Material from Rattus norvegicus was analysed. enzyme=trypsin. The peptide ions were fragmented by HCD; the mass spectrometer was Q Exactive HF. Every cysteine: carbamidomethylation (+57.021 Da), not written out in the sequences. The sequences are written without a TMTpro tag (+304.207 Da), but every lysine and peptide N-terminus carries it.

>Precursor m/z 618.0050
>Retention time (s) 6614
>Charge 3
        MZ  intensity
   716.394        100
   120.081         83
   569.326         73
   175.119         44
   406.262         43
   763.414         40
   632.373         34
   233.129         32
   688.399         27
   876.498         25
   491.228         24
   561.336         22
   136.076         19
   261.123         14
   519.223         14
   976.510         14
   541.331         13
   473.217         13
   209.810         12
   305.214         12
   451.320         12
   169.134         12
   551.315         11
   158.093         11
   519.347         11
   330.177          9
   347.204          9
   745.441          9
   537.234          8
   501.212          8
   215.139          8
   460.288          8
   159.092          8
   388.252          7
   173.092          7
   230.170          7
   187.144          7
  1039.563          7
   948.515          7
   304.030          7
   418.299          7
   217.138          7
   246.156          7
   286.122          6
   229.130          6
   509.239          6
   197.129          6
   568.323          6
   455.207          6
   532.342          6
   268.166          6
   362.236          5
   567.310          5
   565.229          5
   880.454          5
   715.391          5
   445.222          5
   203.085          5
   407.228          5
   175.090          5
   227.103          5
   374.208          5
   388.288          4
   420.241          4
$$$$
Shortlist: {"TYFPYLMATLTAR": 0.99}
PTMs: only the fixed ones
Chemical formula: C81[13C]7H135N17[15N]2O22S
Monoisotopic mass: 1850.9925 Da
Error: +0.3 ppm
Cleavages seen: 12 of 12
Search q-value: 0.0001
From protein: Thiol S-methyltransferase TMT1B (Tmt1b, Q562C4)
Species: Rattus norvegicus
Neutral mass: 1850.993 Da
Marked peaks: 120.081 imm(F), 136.076 imm(Y), 158.093 y1-NH3, 173.092 int. AT, 175.090 int. MA-CO, 175.119 y1, 187.144 int. TL-CO, 197.129 int. TL-H2O, 203.085 int. MA, 215.139 int. TL, 229.130 y2-NH3, 233.129 int. PY-CO, 246.156 y2, 261.123 int. PY, 305.214 whole tag, 330.177 y3-NH3, 347.204 y3, 374.208 int. PYL, 406.262 b1, 460.288 y4, 541.331 a2, 551.315 b2-H2O, 561.336 y5, 569.326 b2, 632.373 y6, 688.399 a3, 716.394 b3, 763.414 y7, 876.498 y8, 948.515 a5, 976.510 b5, 1039.563 y9